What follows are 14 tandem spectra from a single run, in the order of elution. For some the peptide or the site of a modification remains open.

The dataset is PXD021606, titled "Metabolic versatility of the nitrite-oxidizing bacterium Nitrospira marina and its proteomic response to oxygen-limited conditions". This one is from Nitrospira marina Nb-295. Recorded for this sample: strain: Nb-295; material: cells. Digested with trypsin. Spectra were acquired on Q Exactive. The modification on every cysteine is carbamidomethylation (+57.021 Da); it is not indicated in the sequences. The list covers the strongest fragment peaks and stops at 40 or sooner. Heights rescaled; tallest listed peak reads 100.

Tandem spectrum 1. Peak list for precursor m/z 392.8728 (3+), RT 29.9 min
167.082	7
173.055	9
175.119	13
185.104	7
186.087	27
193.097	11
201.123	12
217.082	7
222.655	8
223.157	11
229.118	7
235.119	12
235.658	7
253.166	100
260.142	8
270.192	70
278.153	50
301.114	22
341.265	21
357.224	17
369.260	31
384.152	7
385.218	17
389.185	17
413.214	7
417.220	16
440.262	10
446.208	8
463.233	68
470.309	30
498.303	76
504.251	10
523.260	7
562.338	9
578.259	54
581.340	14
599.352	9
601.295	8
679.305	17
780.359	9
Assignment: IRVETDGQMK
How sure: almost certain, 99%
Modifications: none
From protein: Glutamate synthase subunit GltB (gltB, A0ABM8RF61)
Ion assignments: b2-NH3 = 253.166, b4 = 498.303, b2 = 270.192, y4 = 463.233, y5 = 578.259, y2 = 278.153, b3 = 369.260, a4 = 470.309, internal GQ = 186.087, internal DGQ = 301.114, a3 = 341.265, y3-NH3 = 389.185, y6 = 679.305, internal RVE = 385.218, b5-H2O = 581.340, internal VE-CO = 201.123, internal DG = 173.055, b5 = 599.352, y4-NH3 = 446.208, y2-H2O = 260.142, internal TD = 217.082, internal VE = 229.118, y9-H2O++ = 523.260

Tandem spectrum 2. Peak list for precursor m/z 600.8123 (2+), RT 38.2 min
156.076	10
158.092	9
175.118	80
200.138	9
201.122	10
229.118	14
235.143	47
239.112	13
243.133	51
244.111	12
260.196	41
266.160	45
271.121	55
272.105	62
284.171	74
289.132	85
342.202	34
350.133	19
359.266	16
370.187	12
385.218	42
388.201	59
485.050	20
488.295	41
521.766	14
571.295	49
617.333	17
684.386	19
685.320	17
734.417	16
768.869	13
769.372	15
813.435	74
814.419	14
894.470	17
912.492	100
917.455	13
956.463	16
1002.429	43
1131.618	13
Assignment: CKVEIWTHK
How sure: almost certain, 99%
Modifications: only the fixed ones
Ion assignments: y7 = 912.492, b2 = 289.132, y6 = 813.435, y2 = 284.171, b2-NH3 = 272.105, b3 = 388.201, b2-H2O = 271.121, internal EI = 243.133, y4 = 571.295, y2-H2O = 266.160, y3 = 385.218, internal VEI = 342.202, y5 = 684.386, y7-H2O = 894.470, internal VE = 229.118, b7 = 917.455, internal TH = 239.112, b3-H2O = 370.187, internal VE-CO = 201.122

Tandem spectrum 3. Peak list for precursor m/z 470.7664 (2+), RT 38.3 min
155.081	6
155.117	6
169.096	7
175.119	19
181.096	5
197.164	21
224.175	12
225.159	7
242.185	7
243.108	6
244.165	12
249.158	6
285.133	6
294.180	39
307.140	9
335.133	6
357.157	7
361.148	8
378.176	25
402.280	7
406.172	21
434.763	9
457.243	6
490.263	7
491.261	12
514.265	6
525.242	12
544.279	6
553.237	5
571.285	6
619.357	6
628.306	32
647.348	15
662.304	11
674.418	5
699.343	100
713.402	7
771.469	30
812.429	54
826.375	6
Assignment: KLAGGGYFK
How sure: almost certain, 99%
Modifications: none
Ion assignments: y7 = 699.343, y8 = 812.429, y2 = 294.180, y6 = 628.306, b7 = 647.348, b2-H2O = 224.175, b2-NH3 = 225.159, b2 = 242.185, y4 = 514.265, y3 = 457.243, a7 = 619.357, internal AGGG = 243.108, y5 = 571.285, internal GGGY = 335.133

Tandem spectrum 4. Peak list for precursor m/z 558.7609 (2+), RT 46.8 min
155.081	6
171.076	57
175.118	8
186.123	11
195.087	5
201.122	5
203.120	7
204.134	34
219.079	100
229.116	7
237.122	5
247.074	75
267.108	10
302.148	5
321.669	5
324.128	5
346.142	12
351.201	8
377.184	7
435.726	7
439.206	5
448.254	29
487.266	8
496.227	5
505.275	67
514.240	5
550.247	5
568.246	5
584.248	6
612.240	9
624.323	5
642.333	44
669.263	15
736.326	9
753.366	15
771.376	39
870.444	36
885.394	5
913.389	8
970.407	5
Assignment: DMVEHGPFGK
How sure: almost certain, 99%
Modifications: none
Ion assignments: a2 = 219.079, b2 = 247.074, y5 = 505.275, y6 = 642.333, y7 = 771.376, y8 = 870.444, y2 = 204.134, y4 = 448.254, b6 = 669.263, y7-H2O = 753.366, b3 = 346.142, y2-H2O = 186.123, internal EH = 267.108, b5 = 612.240, y3 = 351.201, b8 = 913.389, y8++ = 435.726, internal VE = 229.116, y7-H2O++ = 377.184, a5 = 584.248, internal GP = 155.081, internal GPF = 302.148, internal EHG = 324.128, internal VE-CO = 201.122, b9 = 970.407, internal HGPF = 439.206, p-NH3++ = 550.247, a8 = 885.394, internal HG = 195.087, y6++ = 321.669

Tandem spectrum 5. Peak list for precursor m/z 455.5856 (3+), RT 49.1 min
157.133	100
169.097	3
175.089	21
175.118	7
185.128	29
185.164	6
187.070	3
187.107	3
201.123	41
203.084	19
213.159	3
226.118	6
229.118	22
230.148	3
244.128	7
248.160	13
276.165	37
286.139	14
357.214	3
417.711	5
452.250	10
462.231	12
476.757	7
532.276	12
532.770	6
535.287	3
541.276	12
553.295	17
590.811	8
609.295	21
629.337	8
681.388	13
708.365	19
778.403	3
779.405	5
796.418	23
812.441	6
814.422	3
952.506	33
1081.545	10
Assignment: AIVEGVDKTGFTK
How sure: almost certain, 99%
Modifications: none
From protein: Nitrite oxidoreductase beta subunit (nxrB, U6BKS5)
Ion assignments: a2 = 157.133, internal VE-CO = 201.123, y9 = 952.506, b2 = 185.128, y7 = 796.418, internal VE = 229.118, y5 = 553.295, internal VEG = 286.139, y2 = 248.160, y6 = 681.388, y10++ = 541.276, y10-H2O++ = 532.276, y10 = 1081.545, y4 = 452.250, y11++ = 590.811, y9++ = 476.757, internal DK = 244.128, y10-NH3++ = 532.770, internal IV-CO = 185.164, b8 = 812.441, y2-H2O = 230.148, y5-H2O = 535.287, internal EG = 187.070, y7-H2O = 778.403, internal IV = 213.159

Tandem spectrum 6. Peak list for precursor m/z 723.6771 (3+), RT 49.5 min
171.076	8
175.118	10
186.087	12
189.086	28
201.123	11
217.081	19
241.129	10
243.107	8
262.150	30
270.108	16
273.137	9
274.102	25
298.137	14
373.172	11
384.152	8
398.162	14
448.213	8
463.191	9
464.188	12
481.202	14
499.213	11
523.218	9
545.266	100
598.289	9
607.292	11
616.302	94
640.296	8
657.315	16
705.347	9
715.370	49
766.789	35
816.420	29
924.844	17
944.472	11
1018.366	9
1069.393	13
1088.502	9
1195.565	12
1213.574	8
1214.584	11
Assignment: DSLGANVGNNPGEQTVAPGESR
How sure: highly likely, 90%
Modifications: none
Ion assignments: y5 = 545.266, y6 = 616.302, y7 = 715.370, y2 = 262.150, y8 = 816.420, internal ES-CO = 189.086, internal GES = 274.102, internal ES = 217.081, b7 = 657.315, internal NPGE = 398.162, b3-H2O = 298.137, internal AN = 186.087, b4 = 373.172, y9 = 944.472, internal SL = 201.123, y1 = 175.118, y6-H2O = 598.289, y5++ = 273.137, y4 = 448.213, b7-NH3 = 640.296, internal GAN = 243.107

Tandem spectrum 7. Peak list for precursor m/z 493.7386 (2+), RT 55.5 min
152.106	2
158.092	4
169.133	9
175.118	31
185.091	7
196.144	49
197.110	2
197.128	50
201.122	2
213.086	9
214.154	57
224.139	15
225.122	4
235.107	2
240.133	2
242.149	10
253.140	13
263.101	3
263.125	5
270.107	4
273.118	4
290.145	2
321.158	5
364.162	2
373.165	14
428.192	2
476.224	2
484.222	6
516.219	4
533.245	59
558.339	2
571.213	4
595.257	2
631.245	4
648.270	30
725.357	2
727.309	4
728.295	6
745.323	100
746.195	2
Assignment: QLPDGWDR
How sure: almost certain, 99%
Modifications: none
From protein: Transketolase (tkt, A0ABN7MG16)
Ion assignments: y6 = 745.323, y4 = 533.245, a2 = 214.154, y1 = 175.118, y5 = 648.270, b2-H2O = 224.139, y6++ = 373.165, b2 = 242.149, internal PD = 213.086, internal PD-CO = 185.091, y6-NH3 = 728.295, b2-NH3 = 225.122, y2-NH3 = 273.118, internal PDG = 270.107, y1-NH3 = 158.092, y5-NH3 = 631.245, y6-H2O = 727.309, y4-NH3 = 516.219, internal PDGWD = 571.213, y2 = 290.145, y3 = 476.224, y6-H2O++ = 364.162

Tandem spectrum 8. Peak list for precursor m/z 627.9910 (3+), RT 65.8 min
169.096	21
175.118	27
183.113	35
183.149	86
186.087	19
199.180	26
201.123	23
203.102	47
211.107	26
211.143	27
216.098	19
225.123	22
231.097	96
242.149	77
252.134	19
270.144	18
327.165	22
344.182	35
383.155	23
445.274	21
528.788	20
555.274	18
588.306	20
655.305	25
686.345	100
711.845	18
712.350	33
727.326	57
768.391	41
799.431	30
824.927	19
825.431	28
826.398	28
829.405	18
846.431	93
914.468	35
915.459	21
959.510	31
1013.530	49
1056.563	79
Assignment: EVGDPATGVPIGNTEANLK
How sure: highly likely, 90%
Modifications: none
Ion assignments: y8 = 846.431, y10 = 1056.563, b8 = 727.326, y9 = 959.510, b9 = 826.398, b2-H2O = 211.107, b4-H2O = 383.155, a2 = 201.123, internal PATG = 327.165, y4 = 445.274, y10++ = 528.788, internal PAT-H2O = 252.134, y8-NH3 = 829.405, internal PAT = 270.144

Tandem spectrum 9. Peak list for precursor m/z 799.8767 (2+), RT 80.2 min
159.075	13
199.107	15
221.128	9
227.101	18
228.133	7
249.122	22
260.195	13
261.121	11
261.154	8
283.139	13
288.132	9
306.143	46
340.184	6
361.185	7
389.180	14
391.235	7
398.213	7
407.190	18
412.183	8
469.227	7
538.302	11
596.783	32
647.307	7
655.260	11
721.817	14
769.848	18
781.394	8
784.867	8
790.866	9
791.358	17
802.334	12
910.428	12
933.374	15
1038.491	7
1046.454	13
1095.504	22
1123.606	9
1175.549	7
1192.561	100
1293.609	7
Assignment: TGFTPGQENEFMIK
How sure: almost certain, 99%
Modifications: none
Ion assignments: y10 = 1192.561, b3 = 306.143, y10++ = 596.783, internal FT = 249.122, y9 = 1095.504, b4 = 407.190, p-NH3++ = 791.358, internal TP = 199.107, b4-H2O = 389.180, b2 = 159.075, internal PGQ = 283.139, y2 = 260.195, y7 = 910.428, internal PGQENE = 655.260, y4 = 538.302, b3-H2O = 288.132, p-H2O++ = 790.866, internal FT-CO = 221.128, y6 = 781.394, internal PGQE = 412.183, y11++ = 647.307, y11 = 1293.609, y3 = 391.235, y8 = 1038.491

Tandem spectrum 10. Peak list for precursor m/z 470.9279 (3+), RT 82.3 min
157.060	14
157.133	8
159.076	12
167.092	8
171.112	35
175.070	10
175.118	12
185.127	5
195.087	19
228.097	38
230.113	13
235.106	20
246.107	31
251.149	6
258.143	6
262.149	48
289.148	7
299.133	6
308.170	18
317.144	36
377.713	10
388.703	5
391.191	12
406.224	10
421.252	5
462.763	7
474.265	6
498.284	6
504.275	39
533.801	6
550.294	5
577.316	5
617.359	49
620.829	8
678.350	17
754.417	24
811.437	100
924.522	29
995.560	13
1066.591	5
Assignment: no confident match

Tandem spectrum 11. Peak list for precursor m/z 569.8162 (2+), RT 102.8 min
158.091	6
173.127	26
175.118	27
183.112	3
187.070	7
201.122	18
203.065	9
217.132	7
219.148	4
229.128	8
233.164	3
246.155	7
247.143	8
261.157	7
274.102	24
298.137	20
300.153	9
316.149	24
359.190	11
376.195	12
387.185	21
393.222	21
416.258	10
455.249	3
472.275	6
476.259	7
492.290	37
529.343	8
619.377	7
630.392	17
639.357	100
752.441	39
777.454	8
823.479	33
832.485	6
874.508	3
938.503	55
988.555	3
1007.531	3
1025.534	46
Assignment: not identified

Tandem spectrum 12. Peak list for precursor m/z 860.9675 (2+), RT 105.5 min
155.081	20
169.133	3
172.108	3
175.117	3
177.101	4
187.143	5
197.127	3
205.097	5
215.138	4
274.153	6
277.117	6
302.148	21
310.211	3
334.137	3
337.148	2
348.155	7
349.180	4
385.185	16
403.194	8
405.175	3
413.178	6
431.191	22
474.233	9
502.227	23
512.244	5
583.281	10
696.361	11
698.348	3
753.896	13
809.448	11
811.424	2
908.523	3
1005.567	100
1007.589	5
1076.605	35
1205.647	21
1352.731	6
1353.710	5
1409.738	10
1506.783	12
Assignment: LTPGFEAPVLLAYSSR
How sure: almost certain, 99%
Modifications: none
Ion assignments: y9 = 1005.567, y10 = 1076.605, internal PGFEA = 502.227, internal PGFE = 431.191, internal PGF = 302.148, y11 = 1205.647, internal PG = 155.081, y14++ = 753.896, y14 = 1506.783, y7 = 809.448, y6 = 696.361, y13 = 1409.738, y5 = 583.281, internal TPGF = 403.194, internal FEA = 348.155, internal FE = 277.117, y12 = 1352.731, a2 = 187.143, y4 = 512.244, internal GF = 205.097, b2 = 215.138, y3 = 349.180, internal GF-CO = 177.101, b7-H2O = 698.348, internal GFE = 334.137, internal GFEA = 405.175, b2-H2O = 197.127, y8 = 908.523, internal PVL = 310.211, y1 = 175.117

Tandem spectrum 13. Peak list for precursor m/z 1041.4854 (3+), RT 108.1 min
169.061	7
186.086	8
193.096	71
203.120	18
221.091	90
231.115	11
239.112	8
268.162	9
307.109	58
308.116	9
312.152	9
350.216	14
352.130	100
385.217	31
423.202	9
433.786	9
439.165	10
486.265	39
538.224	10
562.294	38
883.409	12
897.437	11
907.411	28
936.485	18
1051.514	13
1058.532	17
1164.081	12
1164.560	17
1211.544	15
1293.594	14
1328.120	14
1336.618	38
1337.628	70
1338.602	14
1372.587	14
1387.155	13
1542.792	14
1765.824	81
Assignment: GYMVSEEPDVHLPLALCCDGFFVTHTK
How sure: highly likely, 90%
Modifications: only the fixed ones
Ion assignments: b3 = 352.130, b2 = 221.091, y15 = 1765.824, a2 = 193.096, y4 = 486.265, internal PDVHL = 562.294, y23++ = 1336.618, y3 = 385.217, y8 = 936.485, internal MV-CO = 203.120, y10 = 1211.544, internal VHL = 350.216, y23-NH3++ = 1328.120, y9 = 1051.514, y15++ = 883.409, internal MV = 231.115, b5 = 538.224, internal PDV = 312.152, internal TH = 239.112

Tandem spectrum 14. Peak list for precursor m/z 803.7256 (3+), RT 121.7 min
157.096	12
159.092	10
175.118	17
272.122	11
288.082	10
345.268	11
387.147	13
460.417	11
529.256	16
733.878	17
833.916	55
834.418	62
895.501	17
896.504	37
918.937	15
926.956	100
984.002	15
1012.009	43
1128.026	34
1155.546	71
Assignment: VGDDGLWAEDRWNPLYYAIR
How sure: highly likely, 90%
Modifications: none
From protein: Nitrite oxidoreductase beta subunit (nxrB, U6BLS7)
Ion assignments: y14++ = 926.956, y19++ = 1155.546, y13++ 13C = 834.418, y13++ = 833.916, y16++ = 1012.009, y1 = 175.118, y11++ = 733.878, y7 = 895.501, b4 = 387.147, b2 = 157.096, b3 = 272.122, internal GDD = 288.082, imm(W) = 159.092